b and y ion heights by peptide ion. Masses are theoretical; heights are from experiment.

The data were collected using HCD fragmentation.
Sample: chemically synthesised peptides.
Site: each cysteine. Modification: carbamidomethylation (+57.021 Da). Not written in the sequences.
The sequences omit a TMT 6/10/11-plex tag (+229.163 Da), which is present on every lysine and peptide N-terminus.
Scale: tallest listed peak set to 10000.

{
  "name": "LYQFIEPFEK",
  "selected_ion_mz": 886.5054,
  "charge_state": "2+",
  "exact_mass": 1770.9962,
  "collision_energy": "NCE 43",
  "ions": [[343.254,10000,"b1"],[376.276,5098,"y1"],[505.318,2000,"y2"],[506.318,4399,"b2"],[634.376,5200,"b3"],[652.387,600,"y3"],[749.440,4399,"y4"],[781.445,2800,"b4"],[878.482,700,"y5"],[894.529,900,"b5"],[991.566,300,"y6"],[1023.571,600,"b6"],[1138.635,200,"y7"]]
}

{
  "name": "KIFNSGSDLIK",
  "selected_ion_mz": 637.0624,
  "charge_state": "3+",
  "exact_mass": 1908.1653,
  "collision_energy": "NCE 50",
  "ions": [[294.218,6001,"b1²⁺"],[350.760,2800,"b2²⁺"],[376.276,10000,"y1"],[424.294,1899,"b3²⁺"],[481.315,2600,"b4²⁺"],[489.360,3999,"y2"],[524.831,900,"b5²⁺"],[553.342,1000,"b6²⁺"],[587.428,6201,"b1"],[596.858,600,"b7²⁺"],[602.444,2500,"y3"],[654.372,3401,"b8²⁺"],[700.512,1200,"b2"],[717.471,600,"y4"],[804.503,1200,"y5"],[847.581,500,"b3"],[861.524,400,"y6"],[948.556,400,"y7"],[961.624,900,"b4"],[1307.736,900,"b8"]]
}

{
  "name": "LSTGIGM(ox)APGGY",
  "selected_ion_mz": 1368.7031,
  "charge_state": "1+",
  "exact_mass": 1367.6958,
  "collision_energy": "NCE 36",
  "ions": [[182.081,200,"y1"],[239.103,200,"y2"],[296.124,300,"y3"],[343.254,3201,"b1"],[393.177,3301,"y4"],[430.286,2700,"b2"],[464.214,700,"y5"],[531.334,2500,"b3"],[588.355,8501,"b4"],[701.440,4099,"b5"],[758.461,10000,"b6"],[905.496,1500,"b7"],[976.534,400,"b8"]]
}

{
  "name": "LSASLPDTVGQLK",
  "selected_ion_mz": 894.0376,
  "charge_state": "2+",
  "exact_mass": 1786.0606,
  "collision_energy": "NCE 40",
  "ions": [[343.254,4500,"b1"],[376.276,4800,"y1"],[430.286,4600,"b2"],[489.360,3000,"y2"],[501.323,4800,"b3"],[588.355,10000,"b4"],[617.418,900,"y3"],[674.440,3701,"y4"],[701.440,3501,"b5"],[773.508,800,"y5"],[874.556,1500,"y6"],[913.519,1600,"b7"],[989.583,200,"y7"],[1014.567,600,"b8"],[1086.636,2000,"y8"],[1113.635,200,"b9"],[1170.657,200,"b10"],[1199.720,200,"y9"],[1286.752,200,"y10"],[1298.715,200,"b11"],[1444.821,200,"y12"]]
}

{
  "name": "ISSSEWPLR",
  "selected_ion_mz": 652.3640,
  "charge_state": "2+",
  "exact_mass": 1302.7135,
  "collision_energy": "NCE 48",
  "ions": [[175.119,10000,"y1"],[288.203,400,"y2"],[343.254,3799,"b1"],[385.256,3201,"y3"],[430.286,2300,"b2"],[517.318,2500,"b3"],[571.335,3899,"y4"],[604.350,3701,"b4"],[700.378,300,"y5"],[733.393,5698,"b5"],[787.410,300,"y6"],[874.442,300,"y7"],[919.472,400,"b6"],[961.474,500,"y8"],[1129.609,200,"b8"]]
}

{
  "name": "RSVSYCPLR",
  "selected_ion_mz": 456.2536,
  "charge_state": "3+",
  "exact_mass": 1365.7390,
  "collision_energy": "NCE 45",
  "ions": [[175.119,10000,"y1"],[193.132,400,"y3²⁺"],[193.639,2500,"b1²⁺"],[237.155,1000,"b2²⁺"],[286.690,300,"b3²⁺"],[288.203,1200,"y2"],[330.206,2900,"b4²⁺"],[385.256,4299,"y3"],[411.737,1801,"b5²⁺"],[473.303,400,"b2"],[491.753,800,"b6²⁺"],[545.286,2100,"y4"],[572.372,300,"b3"],[659.404,1100,"b4"],[708.350,1100,"y5"],[822.467,600,"b5"],[894.450,300,"y7"],[981.482,500,"y8"],[982.498,500,"b6"]]
}

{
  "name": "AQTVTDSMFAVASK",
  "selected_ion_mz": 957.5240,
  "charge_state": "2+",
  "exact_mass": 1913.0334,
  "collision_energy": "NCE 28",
  "ions": [[301.207,3296,"b1"],[376.276,3750,"y1"],[429.266,3750,"b2"],[463.308,5684,"y2"],[530.314,3408,"b3"],[534.345,7612,"y3"],[629.382,6138,"b4"],[633.413,2842,"y4"],[704.450,2842,"y5"],[730.430,1818,"b5"],[845.457,10000,"b6"],[851.519,2727,"y6"],[932.489,1477,"b7"],[982.559,1364,"y7"],[1063.529,2159,"b8"],[1069.591,7842,"y8"],[1184.618,1477,"y9"],[1210.598,1818,"b9"],[1281.635,2500,"b10"],[1285.666,4319,"y10"],[1380.703,3181,"b11"],[1384.734,1477,"y11"],[1451.740,1591,"b12"],[1485.782,1591,"y12"],[1538.772,682,"b13"],[1613.841,909,"y13"]]
}

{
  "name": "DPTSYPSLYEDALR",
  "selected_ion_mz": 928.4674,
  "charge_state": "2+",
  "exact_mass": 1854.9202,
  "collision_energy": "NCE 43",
  "ions": [[175.119,5898,"y1"],[288.203,600,"y2"],[345.197,10000,"b1"],[359.240,6699,"y3"],[442.250,600,"b2"],[474.267,1500,"y4"],[543.298,1000,"b3"],[603.310,500,"y5"],[630.330,2000,"b4"],[793.393,1600,"b5"],[879.457,200,"y7"],[890.446,200,"b6"],[966.489,300,"y8"],[977.478,600,"b7"],[1063.542,1200,"y9"],[1090.562,200,"b8"],[1226.605,300,"y10"],[1313.637,300,"y11"],[1511.738,1000,"y13"]]
}

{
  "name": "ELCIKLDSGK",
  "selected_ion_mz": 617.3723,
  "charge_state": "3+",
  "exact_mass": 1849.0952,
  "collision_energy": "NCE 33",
  "ions": [[359.213,3108,"b1"],[376.276,2568,"y1"],[433.297,946,"y2"],[472.297,1216,"b2"],[520.329,10000,"y3"],[551.838,2837,"b5²⁺"],[553.353,1487,"y6²⁺"],[608.380,1892,"b6²⁺"],[609.895,1621,"y7²⁺"],[632.328,1216,"b3"],[635.356,2837,"y4"],[665.894,10000,"b7²⁺"],[689.910,1487,"y8²⁺"],[709.410,676,"b8²⁺"],[745.412,1081,"b4"],[746.452,2028,"y9²⁺"],[748.440,1757,"y5"]]
}

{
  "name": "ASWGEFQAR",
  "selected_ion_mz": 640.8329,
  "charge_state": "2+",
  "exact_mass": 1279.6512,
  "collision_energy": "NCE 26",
  "ions": [[175.119,4600,"y1"],[246.156,400,"y2"],[301.207,4900,"b1"],[388.239,2400,"b2"],[521.283,5601,"y4"],[574.319,1801,"b3"],[631.340,1400,"b4"],[707.347,2000,"y6"],[760.383,10000,"b5"],[893.426,2600,"y7"],[907.451,3000,"b6"],[980.458,6499,"y8"],[1035.510,3701,"b7"],[1106.547,3000,"b8"]]
}

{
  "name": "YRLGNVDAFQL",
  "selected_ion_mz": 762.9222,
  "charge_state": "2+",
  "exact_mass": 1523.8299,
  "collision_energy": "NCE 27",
  "ions": [[260.160,1100,"y2"],[393.234,100,"b1"],[407.229,300,"y3"],[417.245,100,"b5²⁺"],[466.779,300,"b6²⁺"],[524.293,7500,"b7²⁺"],[549.335,200,"b2"],[559.811,1000,"b8²⁺"],[633.346,2900,"b9²⁺"],[697.375,10000,"b10²⁺"],[932.552,100,"b6"],[1047.578,400,"b7"],[1118.616,500,"b8"],[1265.684,900,"b9"]]
}

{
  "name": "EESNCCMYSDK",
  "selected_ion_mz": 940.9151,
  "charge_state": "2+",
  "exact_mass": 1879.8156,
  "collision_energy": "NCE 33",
  "ions": [[359.213,4099,"b1"],[376.276,10000,"y1"],[488.255,3301,"b2"],[491.303,1400,"y2"],[575.287,1300,"b3"],[578.335,2500,"y3"],[689.330,1400,"b4"],[741.398,1899,"y4"],[849.361,700,"b5"],[872.439,1700,"y5"],[1009.392,1899,"b6"],[1032.469,1000,"y6"],[1140.432,1300,"b7"],[1192.500,1300,"y7"],[1303.495,1700,"b8"],[1393.575,1100,"y9"],[1505.554,2100,"b10"],[1522.617,800,"y10"]]
}

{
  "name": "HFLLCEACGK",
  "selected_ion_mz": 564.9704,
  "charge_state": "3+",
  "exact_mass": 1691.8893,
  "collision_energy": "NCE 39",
  "ions": [[184.118,200,"b1²⁺"],[257.652,1700,"b2²⁺"],[297.168,1200,"y3²⁺"],[314.194,2500,"b3²⁺"],[367.229,6602,"b1"],[370.736,1500,"b4²⁺"],[376.276,3999,"y1"],[433.297,10000,"y2"],[450.752,300,"b5²⁺"],[514.298,10000,"b2"],[593.328,8398,"y3"],[627.382,9399,"b3"],[664.365,4299,"y4"],[740.466,4299,"b4"],[793.408,1300,"y5"],[900.496,500,"b5"],[953.438,800,"y6"]]
}